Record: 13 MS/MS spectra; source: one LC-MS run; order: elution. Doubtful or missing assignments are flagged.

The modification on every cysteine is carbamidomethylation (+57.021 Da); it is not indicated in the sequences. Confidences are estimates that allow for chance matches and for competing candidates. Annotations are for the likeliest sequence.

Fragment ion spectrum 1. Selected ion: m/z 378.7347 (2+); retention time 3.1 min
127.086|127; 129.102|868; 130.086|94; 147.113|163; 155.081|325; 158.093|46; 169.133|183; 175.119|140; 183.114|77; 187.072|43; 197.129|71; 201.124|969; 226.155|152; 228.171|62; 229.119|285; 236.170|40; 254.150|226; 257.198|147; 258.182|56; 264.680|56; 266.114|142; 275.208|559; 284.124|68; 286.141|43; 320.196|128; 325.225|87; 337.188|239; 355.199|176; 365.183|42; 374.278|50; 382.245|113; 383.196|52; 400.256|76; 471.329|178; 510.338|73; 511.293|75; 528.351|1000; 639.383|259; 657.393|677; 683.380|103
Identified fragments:
- y1 +K, 147.113
- y2 +K, 275.208
- y3 +V, 374.278
- y4 +P, 471.329
- y4^2, 236.170
- y5 +G, 528.351
- y5^2, 264.680
- y6 +E, 657.393
- b2 +VE, 229.119
- b3 +G, 286.141
- b4 +P, 383.196
- y1-H2O, 129.102
- y1-NH3, 130.086
- y2-H2O, 257.198
- y2-NH3, 258.182
- y6-H2O, 639.383
- y6-H2O^2, 320.196
- b4-H2O, 365.183
- a2, 201.124
- a4, 355.199
- int. GP-CO, 127.086
- int. GP, 155.081
- int. PV-CO, 169.133
- int. EG, 187.072
- int. PV, 197.129
- int. VK, 228.171
- int. GPV, 254.150
- int. EGP-H2O, 266.114
- int. EGP, 284.124
- int. PVK, 325.225
- int. GPVK, 382.245
Candidate sequences:
1) VEGPVKK 0.99
Error: +0.9 ppm

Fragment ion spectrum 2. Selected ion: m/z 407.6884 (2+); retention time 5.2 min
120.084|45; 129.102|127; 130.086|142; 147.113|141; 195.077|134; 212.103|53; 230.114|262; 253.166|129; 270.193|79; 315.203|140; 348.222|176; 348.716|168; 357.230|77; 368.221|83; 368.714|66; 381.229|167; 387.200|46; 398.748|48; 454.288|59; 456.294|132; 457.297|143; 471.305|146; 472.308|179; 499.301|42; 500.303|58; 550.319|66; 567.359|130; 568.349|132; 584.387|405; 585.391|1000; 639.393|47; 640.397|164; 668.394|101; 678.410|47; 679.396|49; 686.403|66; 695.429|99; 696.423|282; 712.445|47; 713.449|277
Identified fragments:
- y3 +PDR, 387.200
Candidate sequences:
1) EPSNPDR 0.60
Another precursor seems to contribute: TQIRPAK [z=2] - y1 147.113, b2 230.114, y3 315.203, y4 471.305, b4 499.301, y5 584.387, y6 712.445

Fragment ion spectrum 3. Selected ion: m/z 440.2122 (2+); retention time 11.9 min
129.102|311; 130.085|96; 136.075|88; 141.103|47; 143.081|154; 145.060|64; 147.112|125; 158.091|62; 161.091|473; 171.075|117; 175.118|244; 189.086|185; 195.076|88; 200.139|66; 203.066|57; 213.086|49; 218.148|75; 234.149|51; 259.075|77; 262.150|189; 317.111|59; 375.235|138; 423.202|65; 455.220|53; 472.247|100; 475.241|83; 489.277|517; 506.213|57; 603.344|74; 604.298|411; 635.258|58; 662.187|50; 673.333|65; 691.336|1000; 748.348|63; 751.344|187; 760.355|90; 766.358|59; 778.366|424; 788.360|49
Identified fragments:
- y1 +R, 175.118
- y2 +S, 262.150
- y3 +I, 375.235
- y4 +N, 489.277
- y5 +D, 604.298
- y6 +S, 691.336
- y7 +S, 778.366
- b2 +TS, 189.086
- y1-NH3, 158.091
- y4-NH3, 472.247
- y7-H2O, 760.355
- b2-H2O, 171.075
- a2, 161.091
- int. SD, 203.066
Candidate sequences:
1) TSSDNISR 0.99
Error: +0.5 ppm

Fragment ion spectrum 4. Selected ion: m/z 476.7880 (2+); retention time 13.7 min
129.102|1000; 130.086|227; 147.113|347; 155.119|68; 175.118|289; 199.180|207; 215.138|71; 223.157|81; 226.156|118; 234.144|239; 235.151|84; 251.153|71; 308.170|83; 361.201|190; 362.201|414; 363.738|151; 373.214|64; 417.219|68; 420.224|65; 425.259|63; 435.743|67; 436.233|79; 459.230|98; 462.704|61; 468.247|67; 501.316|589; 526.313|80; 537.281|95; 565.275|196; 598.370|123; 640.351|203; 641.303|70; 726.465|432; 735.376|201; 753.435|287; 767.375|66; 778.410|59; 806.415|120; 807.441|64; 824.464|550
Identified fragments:
- y1 +R, 175.118
- y3 +HL, 425.259
- y4 +T, 526.313
- y5 +N, 640.351
- y6 +L, 753.435
- y7 +A, 824.464
- y7-NH3, 807.441
Candidate sequences:
1) KALNTHLR 0.99
Error: +0.1 ppm

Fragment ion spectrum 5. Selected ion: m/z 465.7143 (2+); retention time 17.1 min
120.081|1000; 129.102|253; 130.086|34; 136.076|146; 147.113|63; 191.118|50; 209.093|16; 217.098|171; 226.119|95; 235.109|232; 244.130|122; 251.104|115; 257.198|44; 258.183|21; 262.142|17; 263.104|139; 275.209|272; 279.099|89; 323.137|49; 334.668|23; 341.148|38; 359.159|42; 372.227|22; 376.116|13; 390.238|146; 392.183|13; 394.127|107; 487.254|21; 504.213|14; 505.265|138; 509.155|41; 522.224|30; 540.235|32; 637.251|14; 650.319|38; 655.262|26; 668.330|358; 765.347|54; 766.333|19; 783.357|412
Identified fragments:
- y1 +K, 147.113
- y2 +K, 275.209
- y3 +D, 390.238
- y4 +D, 505.265
- y5 +Y, 668.330
- y5^2, 334.668
- y6 +D, 783.357
- y6^2, 392.183
- b2 +FD, 263.104
- y1-H2O, 129.102
- y1-NH3, 130.086
- y2-H2O, 257.198
- y2-NH3, 258.183
- y3-H2O, 372.227
- y4-H2O, 487.254
- y4-H2O^2, 244.130
- y5-H2O, 650.319
- y6-H2O, 765.347
- y6-NH3, 766.333
- a2, 235.109
- int. DY-CO, 251.104
- int. DY, 279.099
- int. DDK, 359.159
- int. DYD, 394.127
- int. DYDD, 509.155
- int. YDDK, 522.224
- imm F, 120.081
- imm Y, 136.076
Candidate sequences:
1) FDYDDKK 0.99
Error: +1.1 ppm

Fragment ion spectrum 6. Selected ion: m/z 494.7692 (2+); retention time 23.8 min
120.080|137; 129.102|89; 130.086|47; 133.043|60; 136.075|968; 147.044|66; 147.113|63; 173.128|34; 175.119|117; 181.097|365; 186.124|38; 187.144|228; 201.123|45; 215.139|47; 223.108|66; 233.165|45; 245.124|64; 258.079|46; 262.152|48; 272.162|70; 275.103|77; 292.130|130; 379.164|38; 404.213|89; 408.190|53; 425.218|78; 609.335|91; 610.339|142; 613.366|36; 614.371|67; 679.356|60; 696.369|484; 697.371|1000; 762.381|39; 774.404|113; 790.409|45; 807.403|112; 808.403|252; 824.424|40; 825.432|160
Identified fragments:
- y1 +K, 147.113
- b2 +LS, 201.123
- b3 +A, 272.162
- y1-H2O, 129.102
- y1-NH3, 130.086
- b7-H2O, 696.369
- b8-H2O, 824.424
- a2, 173.128
Candidate sequences:
1) LSAEEAIQK 0.50

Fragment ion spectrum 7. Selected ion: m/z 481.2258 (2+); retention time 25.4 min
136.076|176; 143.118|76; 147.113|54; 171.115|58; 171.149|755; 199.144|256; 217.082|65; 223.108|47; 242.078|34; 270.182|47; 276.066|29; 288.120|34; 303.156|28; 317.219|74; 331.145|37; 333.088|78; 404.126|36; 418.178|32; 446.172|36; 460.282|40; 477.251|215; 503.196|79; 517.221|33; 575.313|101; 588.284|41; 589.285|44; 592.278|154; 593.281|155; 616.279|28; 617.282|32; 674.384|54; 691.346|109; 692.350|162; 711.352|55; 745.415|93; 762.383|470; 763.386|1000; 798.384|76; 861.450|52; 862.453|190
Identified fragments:
- y1 +K, 147.113
- y4 +QAM, 477.251
- y6 +SF, 711.352
- y7 +S, 798.384
- a2, 223.108
- imm Y, 136.076
Candidate sequences:
1) YSSFQAMK 0.90
Error: -0.5 ppm
Another precursor seems to contribute: VVAVDCGIK [z=2] - b2 199.144, b3 270.182, y3 317.219, y5 592.278, y6 691.346, y7 762.383, y8 861.450

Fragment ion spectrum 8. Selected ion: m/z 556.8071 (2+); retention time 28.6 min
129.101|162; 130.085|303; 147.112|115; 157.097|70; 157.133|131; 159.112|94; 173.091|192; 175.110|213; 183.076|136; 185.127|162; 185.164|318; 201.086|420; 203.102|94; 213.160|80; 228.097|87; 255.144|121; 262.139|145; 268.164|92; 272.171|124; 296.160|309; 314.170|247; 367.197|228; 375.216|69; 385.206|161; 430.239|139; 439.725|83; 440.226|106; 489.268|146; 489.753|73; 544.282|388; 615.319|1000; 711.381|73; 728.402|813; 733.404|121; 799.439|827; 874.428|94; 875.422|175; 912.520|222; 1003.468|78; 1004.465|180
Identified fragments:
- y2 +PR, 272.171
- y4 +GT, 430.239
- y5 +N, 544.282
- y6 +A, 615.319
- y7 +L, 728.402
- y8 +A, 799.439
- y9 +L, 912.520
- b2 +EA, 201.086
- b3 +L, 314.170
- b4 +A, 385.206
- y2-NH3, 255.144
- y7-NH3, 711.381
- b2-H2O, 183.076
- b3-H2O, 296.160
- b4-H2O, 367.197
- a2, 173.091
- int. AL-CO, 157.133
- int. AL, 185.127
Candidate sequences:
1) EALALANGTPR 0.99
Error: +1.0 ppm

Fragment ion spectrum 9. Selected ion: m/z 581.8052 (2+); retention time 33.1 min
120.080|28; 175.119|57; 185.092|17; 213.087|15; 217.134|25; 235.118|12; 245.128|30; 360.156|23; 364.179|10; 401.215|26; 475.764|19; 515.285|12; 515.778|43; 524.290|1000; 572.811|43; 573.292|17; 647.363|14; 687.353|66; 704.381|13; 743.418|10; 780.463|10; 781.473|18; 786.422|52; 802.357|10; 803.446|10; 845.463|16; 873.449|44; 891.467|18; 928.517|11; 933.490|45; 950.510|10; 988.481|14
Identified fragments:
- y1 +R, 175.119
- y3 +PE, 401.215
- y5 +FR, 704.381
- y6 +V, 803.446
- y7 +F, 950.510
- y7^2, 475.764
- y8^2 +P, 524.290
- b2 +DP, 213.087
- b3 +F, 360.156
- b8, 988.481
- y5-NH3, 687.353
- y6-NH3, 786.422
- y7-NH3, 933.490
- y8-H2O^2, 515.285
- y8-NH3^2, 515.778
- a2, 185.092
- precursor-NH3^2, 573.292
- int. PF-CO, 217.134
- int. PF, 245.128
- int. PFVFR, 647.363
- imm F, 120.080
Candidate sequences:
1) DPFVFRPER 0.99
Error: +2.4 ppm

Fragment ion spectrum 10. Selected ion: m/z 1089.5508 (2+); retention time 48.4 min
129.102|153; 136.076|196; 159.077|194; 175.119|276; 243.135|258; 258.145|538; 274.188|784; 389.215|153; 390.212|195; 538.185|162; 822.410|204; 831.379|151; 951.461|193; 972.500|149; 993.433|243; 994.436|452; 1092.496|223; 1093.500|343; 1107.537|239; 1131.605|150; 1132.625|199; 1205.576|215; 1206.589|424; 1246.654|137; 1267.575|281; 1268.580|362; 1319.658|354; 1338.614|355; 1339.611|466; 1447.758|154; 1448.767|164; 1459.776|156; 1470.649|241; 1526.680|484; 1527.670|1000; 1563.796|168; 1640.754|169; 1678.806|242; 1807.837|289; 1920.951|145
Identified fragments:
- y8, 1093.500
- y9 +I, 1206.589
- y11 +KN, 1448.767
- y13 +ET, 1678.806
- y14 +E, 1807.837
- y15 +L, 1920.951
- b2 +KE, 258.145
- b8, 972.500
- y1-H2O, 129.102
- imm Y, 136.076
Candidate sequences:
1) KELEETKNIHCIYEIMK 0.90
Error: +0.5 ppm

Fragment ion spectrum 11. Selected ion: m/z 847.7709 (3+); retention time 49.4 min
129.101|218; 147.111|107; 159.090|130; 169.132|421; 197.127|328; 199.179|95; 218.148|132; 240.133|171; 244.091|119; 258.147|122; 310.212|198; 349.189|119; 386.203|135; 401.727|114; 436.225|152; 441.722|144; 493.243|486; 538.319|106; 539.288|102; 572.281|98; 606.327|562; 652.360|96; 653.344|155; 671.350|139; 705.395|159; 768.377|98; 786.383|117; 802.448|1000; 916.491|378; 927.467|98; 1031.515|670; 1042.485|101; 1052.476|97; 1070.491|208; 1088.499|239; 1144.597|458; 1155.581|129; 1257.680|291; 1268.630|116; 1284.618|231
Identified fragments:
- y1 +K, 147.111
- y2 +A, 218.148
- y3 +M, 349.189
- y4 +S, 436.225
- y5 +G, 493.243
- y6 +L, 606.327
- y7 +V, 705.395
- y8 +P, 802.448
- y8^2, 401.727
- y9 +N, 916.491
- y10 +D, 1031.515
- y11 +L, 1144.597
- y12 +L, 1257.680
- b2 +EK, 258.147
- b3 +Q, 386.203
- b4 +W, 572.281
- b5 +V, 671.350
- b6 +D, 786.383
- b9 +QSS, 1088.499
- b11 +PV, 1284.618
- y1-H2O, 129.101
- y18-NH3^2, 927.467
- b2-H2O, 240.133
- b5-H2O, 653.344
- b9-H2O, 1070.491
- int. PV-CO, 169.132
- int. PV, 197.127
- int. DQ, 244.091
- int. PVL, 310.212
- int. PVLLD, 538.319
- imm W, 159.090
Candidate sequences:
1) EKQWVDQSSPVLLDNPVLGSMAK 0.99
Error: -1.4 ppm

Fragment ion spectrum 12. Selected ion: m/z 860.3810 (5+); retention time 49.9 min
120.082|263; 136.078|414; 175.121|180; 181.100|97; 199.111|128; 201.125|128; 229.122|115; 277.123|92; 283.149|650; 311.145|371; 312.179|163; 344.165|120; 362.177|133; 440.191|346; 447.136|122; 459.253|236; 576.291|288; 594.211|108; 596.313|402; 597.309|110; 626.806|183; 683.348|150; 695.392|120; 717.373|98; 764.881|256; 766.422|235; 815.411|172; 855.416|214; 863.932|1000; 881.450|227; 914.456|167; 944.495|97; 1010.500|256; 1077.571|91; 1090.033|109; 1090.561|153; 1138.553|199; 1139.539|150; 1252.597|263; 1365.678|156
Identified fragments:
- y1 +R, 175.121
- y2 +H, 312.179
- y3 +F, 459.253
- y4 +H, 596.313
- y5 +V, 695.392
- y6 +A, 766.422
- y7 +D, 881.450
- y8 +E, 1010.500
- y9 +Q, 1138.553
- y10 +N, 1252.597
- y10^2, 626.806
- y11 +L, 1365.678
- y11^2, 683.348
- y12^2 +Y, 764.881
- y13^2 +T, 815.411
- y14^2 +P, 863.932
- y14^3, 576.291
- y15^2 +T, 914.456
- b2 +YF, 311.145
- b3 +E, 440.191
- y14-NH3^2, 855.416
- a2, 283.149
- int. TP-H2O, 181.100
- int. TP, 199.111
- int. EV-CO, 201.125
- int. EV, 229.122
- int. FE, 277.123
- int. PTY-H2O, 344.165
- int. PTY, 362.177
- imm F, 120.082
- imm Y, 136.078
Candidate sequences:
1) YFEVEEADGNTHWWFGGGCDLTPTYLNQEDAVHFHR 0.90
Error: +0.6 ppm

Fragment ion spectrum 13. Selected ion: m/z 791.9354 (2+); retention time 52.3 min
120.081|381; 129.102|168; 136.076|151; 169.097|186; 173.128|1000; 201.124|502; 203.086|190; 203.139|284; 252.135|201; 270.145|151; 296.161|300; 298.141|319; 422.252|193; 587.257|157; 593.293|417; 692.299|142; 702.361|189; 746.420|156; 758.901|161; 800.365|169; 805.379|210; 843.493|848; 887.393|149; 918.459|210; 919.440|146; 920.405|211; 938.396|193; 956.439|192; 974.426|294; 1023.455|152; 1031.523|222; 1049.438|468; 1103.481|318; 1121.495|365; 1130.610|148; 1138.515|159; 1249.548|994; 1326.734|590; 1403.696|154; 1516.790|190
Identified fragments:
- y6, 692.299
- y7 +L, 805.379
- y8 +L, 918.459
- y10 +VI, 1130.610
- y12 +PV, 1326.734
Candidate sequences:
1) QQPVVILLGWGGCR 0.90
Error: +7.1 ppm

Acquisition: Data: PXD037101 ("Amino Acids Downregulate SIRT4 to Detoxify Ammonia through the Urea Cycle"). Species of origin: Mus musculus. The study asks how amino acids regulate ammonia removal and shows that SIRT4 removes lysine carbamylation from ornithine transcarbamylase (OTC K307) to inactivate it. These two runs are carbamyl-lysine-enriched peptide analyses of mouse liver, used to screen for carbamylated proteins. Digestion was done with trypsin. Recorded with HCD fragmentation (instrument: Orbitrap Fusion Lumos).